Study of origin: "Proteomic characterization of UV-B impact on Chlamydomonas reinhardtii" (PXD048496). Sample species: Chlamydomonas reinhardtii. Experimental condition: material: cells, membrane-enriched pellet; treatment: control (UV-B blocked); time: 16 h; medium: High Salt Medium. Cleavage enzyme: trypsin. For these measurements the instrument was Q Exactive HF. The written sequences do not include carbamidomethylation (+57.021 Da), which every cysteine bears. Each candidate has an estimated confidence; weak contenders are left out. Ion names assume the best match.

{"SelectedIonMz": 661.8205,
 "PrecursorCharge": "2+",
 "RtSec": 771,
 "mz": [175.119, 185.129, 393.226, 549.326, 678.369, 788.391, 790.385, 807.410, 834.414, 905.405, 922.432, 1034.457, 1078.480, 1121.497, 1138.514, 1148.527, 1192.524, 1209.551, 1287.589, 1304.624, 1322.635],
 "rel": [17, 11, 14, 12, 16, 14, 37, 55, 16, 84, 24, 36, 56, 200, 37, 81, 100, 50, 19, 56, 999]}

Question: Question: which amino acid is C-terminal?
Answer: R, that is, arginine.

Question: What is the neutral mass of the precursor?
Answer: Taking the proton mass 1.00728 off the m/z and then multiplying by 2 gives 1321.626 Da.

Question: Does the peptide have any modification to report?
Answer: No, nothing to report.

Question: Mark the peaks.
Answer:
| m/z | ion |
|---|---|
| 175.119 | y1 +R |
| 393.226 | y3 +AF |
| 549.326 | y4 +R |
| 678.369 | y5 +E |
| 807.410 | y6 +E |
| 922.432 | y7 +D |
| 1138.514 | y9 +SE |
| 1209.551 | y10 +A |
| 185.129 | b2 +LA |
| 1148.527 | b10 |
| 790.385 | y6-17 |
| 905.405 | y7-17 |
| 1034.457 | y8-17 |
| 1121.497 | y9-17 |
| 1192.524 | y10-17 |
| 1322.635 | precursor |

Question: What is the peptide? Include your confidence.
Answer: LASEDEERAFR
Estimated confidence: 0.99

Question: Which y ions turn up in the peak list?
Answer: y1, y3, y4, y5, y6, y7, y9 and y10.

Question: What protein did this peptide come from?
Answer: Chlorophyll a-b binding protein CP29 (Lhcb4, Q93WD2), residues 223 to 233.

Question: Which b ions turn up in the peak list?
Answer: b2 and b10.

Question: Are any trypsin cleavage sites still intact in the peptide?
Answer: Yes; the enzyme missed 1, after R8.